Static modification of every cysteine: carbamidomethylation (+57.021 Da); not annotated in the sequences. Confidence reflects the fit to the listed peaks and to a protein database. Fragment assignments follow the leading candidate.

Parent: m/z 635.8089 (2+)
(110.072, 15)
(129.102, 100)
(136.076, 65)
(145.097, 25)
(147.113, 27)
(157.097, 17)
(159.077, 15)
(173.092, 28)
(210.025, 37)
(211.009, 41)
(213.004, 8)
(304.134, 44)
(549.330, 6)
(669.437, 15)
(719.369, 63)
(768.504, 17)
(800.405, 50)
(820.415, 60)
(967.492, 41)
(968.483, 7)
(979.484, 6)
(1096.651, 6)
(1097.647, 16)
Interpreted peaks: 719.37 = y7+; 820.42 = y8+; 967.49 = y9+; 157.10 = b2+; 304.13 = b3+; 129.10 = a2+; 159.08 = int(TG)
Candidates:
#1 GVM(+15.99)FTGSTEVAR | 90%
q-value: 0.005
Protein match: Bifunctional protein PutA (putA, Q88D80)
Order not fixed by the main ion series: G1-V2, G6-R12

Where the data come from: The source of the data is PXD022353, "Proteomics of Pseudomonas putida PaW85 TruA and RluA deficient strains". Sample origin: Pseudomonas putida KT2440. Sample conditions: strain: PaW85 (KT2440 isogenic); material: whole cells; genotype: rluA deletion; medium: M9 glucose + casamino acids; time: mid-log phase. Proteins were digested with trypsin. Source instrument: LTQ Orbitrap XL.